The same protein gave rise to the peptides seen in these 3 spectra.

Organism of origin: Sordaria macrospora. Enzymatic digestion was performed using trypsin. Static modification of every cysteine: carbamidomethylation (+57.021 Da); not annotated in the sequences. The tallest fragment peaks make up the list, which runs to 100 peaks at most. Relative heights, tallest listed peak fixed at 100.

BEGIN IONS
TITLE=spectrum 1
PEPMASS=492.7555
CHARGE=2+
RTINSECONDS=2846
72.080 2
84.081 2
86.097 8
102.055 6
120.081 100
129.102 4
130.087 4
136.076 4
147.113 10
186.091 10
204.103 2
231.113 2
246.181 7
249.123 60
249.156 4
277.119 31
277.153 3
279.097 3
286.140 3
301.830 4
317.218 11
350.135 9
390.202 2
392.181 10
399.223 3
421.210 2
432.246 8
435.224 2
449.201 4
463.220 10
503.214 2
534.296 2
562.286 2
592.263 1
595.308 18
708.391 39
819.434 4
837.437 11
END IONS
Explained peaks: 147.113: y1 +K, 246.181: y2 +V, 317.218: y3 +A, 432.246: y4 +D, 595.308: y5 +Y, 708.391: y6 +L, 837.437: y7 +E, 277.119: b2 +FE, 390.202: b3 +L, 129.102: y1-H2O, 130.087: y1-NH3, 249.123: a2, 277.153: internal LY, 279.097: internal YD, 286.140: internal DAV, 350.135: internal YDA, 392.181: internal LYD, 449.201: internal YDAV, 463.220: internal LYDA, 72.080: imm. V, 84.081: imm. K-NH3, 86.097: imm. L/I, 102.055: imm. E, 120.081: imm. F, 136.076: imm. Y
Likeliest peptide: FELYDAVK (prob. 0.99)

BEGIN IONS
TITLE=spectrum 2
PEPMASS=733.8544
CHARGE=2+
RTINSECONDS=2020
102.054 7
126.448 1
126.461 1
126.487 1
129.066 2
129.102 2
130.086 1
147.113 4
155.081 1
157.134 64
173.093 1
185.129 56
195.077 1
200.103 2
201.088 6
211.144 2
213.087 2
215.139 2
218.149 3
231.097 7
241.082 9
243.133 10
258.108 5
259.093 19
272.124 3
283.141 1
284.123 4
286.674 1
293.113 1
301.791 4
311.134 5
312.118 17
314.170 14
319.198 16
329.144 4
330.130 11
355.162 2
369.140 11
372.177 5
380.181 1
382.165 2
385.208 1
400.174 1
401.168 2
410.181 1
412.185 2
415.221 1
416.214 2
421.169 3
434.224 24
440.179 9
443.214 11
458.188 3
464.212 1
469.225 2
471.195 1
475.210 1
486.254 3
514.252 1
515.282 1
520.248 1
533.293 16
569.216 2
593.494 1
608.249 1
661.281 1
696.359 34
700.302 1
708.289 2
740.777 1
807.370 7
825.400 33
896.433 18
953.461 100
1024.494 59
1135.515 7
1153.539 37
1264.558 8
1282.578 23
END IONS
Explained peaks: 147.113: y1 +K, 218.149: y2 +A, 319.198: y3 +T, 434.224: y4 +D, 533.293: y5 +V, 696.359: y6 +Y, 825.400: y7 +E, 896.433: y8 +A, 953.461: y9 +G, 1024.494: y10 +A, 1153.539: y11 +E, 1282.578: y12 +E, 185.129: b2 +AL, 314.170: b3 +E, 443.214: b4 +E, 514.252: b5 +A, 129.102: y1-H2O, 130.086: y1-NH3, 416.214: y4-H2O, 515.282: y5-H2O, 1135.515: y11-H2O, 1264.558: y12-H2O, 157.134: a2, 415.221: a4, 486.254: a5, 129.066: internal AG, 155.081: internal TA-H2O, 173.093: internal TA, 200.103: internal AGA, 201.088: internal EA, 215.139: internal LE-CO, 231.097: internal EE-CO, 241.082: internal EE-H2O, 243.133: internal LE, 258.108: internal EAG, 259.093: internal EE, 293.113: internal EY, 312.118: internal EEA-H2O, 329.144: internal EAGA, 330.130: internal EEA, 372.177: internal LEE, 421.169: internal GAEY, 102.054: imm. E
Likeliest peptide: ALEEAGAEYVDTAK (prob. 0.99)

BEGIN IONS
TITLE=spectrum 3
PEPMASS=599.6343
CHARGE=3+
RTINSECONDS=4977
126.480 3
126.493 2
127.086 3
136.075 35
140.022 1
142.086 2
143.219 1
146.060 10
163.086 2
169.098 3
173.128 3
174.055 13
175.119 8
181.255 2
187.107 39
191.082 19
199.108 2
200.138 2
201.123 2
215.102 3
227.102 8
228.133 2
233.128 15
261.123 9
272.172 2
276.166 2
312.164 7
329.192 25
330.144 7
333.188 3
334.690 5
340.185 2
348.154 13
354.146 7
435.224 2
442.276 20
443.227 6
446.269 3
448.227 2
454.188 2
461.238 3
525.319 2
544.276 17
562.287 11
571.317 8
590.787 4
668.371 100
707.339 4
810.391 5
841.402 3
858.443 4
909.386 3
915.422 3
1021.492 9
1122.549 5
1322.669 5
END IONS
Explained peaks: 175.119: y1 +R, 329.192: y3 +PG, 442.276: y4 +I, 571.317: y5 +E, 668.371: y6 +P, 334.690: y6++, 858.443: y7 +W[+3.9949], 1122.549: y9 +TY, 1322.669: y11 +SL, 215.102: b2 +DV, 312.164: y3-NH3, 187.107: a2, 173.128: internal SL-CO, 199.108: internal PE-CO, 201.123: internal SL, 227.102: internal PE, 233.128: internal PY-CO, 261.123: internal PY, 330.144: internal PYS-H2O, 340.185: internal PEI, 348.154: internal PYS, 354.146: internal YW[+3.9949], 461.238: internal PYSL, 562.287: internal PYSLT, 136.075: imm. Y
Likeliest peptide: DVPYSLTYW[+3.9949]PEIPGR (prob. 0.90)

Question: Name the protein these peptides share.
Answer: Glutathione S-transferase (SMACR_12864, A0A8S8ZIX0).

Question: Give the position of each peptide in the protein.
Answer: DVPYSLTYWPEIPGR (84-98), ALEEAGAEYVDTAK (105-118), FELYDAVK (295-302).

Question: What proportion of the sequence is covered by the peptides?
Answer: Coverage 11% (37/334 residues).